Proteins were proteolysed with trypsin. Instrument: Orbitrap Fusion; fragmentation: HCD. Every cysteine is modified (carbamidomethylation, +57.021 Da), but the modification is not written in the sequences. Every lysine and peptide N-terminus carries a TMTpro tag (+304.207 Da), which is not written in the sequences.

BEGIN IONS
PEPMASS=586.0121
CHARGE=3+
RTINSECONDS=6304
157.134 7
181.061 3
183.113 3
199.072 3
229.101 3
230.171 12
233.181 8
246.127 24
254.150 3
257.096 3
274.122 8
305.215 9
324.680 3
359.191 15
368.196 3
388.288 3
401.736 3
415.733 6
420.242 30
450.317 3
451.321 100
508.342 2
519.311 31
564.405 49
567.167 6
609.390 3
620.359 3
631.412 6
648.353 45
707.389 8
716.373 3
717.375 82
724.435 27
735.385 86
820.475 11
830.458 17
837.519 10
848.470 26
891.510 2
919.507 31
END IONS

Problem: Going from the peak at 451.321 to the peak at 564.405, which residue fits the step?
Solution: Peak-to-peak difference 113.084; matches leucine or isoleucine (L/I), residue mass 113.084.

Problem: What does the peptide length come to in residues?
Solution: The peptide has 10 residues.

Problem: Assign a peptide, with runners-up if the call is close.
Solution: DVESLALCLK (99%)

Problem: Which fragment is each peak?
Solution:
- 246.127: internal LC-28
- 274.122: internal LC
- 305.215: intact tag
- 420.242: b1
- 451.321: y1
- 519.311: b2
- 564.405: y2
- 620.359: a3
- 648.353: b3
- 707.389: a4
- 717.375: b4-18
- 724.435: y3
- 735.385: b4
- 820.475: a5
- 830.458: b5-18
- 837.519: y4
- 848.470: b5
- 891.510: a6
- 919.507: b6